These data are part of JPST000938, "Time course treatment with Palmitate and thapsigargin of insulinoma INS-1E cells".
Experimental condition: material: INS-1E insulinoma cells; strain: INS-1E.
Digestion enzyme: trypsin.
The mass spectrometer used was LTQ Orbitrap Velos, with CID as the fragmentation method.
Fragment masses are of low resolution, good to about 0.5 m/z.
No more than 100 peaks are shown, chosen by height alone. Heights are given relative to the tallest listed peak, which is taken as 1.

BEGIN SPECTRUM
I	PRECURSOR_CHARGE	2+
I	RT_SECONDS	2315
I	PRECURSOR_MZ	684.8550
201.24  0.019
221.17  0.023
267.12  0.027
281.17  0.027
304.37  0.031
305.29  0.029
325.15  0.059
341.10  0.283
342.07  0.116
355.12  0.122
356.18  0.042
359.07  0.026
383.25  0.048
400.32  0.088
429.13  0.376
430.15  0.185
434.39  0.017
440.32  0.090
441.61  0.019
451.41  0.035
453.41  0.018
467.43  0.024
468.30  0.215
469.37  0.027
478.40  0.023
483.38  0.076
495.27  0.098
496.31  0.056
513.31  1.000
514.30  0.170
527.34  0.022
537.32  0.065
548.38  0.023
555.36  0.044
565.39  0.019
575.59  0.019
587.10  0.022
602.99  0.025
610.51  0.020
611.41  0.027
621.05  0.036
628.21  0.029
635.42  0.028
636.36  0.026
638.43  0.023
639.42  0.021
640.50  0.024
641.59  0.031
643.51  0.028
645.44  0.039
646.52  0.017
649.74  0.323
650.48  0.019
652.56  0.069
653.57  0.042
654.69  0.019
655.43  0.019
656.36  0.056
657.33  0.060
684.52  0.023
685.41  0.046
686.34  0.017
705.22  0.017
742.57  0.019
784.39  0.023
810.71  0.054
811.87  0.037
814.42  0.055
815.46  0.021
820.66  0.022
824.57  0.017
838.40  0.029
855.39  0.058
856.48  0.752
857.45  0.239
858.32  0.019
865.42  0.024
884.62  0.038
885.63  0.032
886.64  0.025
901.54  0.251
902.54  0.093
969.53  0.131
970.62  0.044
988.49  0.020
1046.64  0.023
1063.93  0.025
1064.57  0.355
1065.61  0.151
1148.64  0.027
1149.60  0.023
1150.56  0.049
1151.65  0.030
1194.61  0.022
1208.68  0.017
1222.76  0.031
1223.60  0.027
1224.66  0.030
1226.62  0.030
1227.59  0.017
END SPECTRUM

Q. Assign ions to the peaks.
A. 383.25 y4-NH3; 400.32 y4; 440.32 a1; 468.30 b1; 469.37 b1 iso1; 513.31 y5; 514.30 y5 iso1; 527.34 a2; 537.32 b2-H2O; 555.36 b2; 611.41 y6-NH3; 656.36 a3; 814.42 y8; 815.46 y8 iso1; 838.40 b5-H2O; 856.48 b5; 857.45 b5 iso1; 901.54 y9; 902.54 y9 iso1; 969.53 b6; 970.62 b6 iso1; 1194.61 b9

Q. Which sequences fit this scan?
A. [+304.2054]-YSEGDLPGAR
Probability correct: 0.99

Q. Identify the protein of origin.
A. Intraflagellar transport protein 70B (Ift70b, B2RYD6, Rattus norvegicus), residues 123 to 132 (other genes whose proteins hold it: 3).

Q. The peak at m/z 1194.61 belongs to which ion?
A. At m/z 1194.61 the ion is b9, which denotes the first 9 residues (YSEGDLPGA), charge 1+.

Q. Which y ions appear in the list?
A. y4, y5, y8 and y9.

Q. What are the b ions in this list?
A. b1, b2, b5, b6 and b9.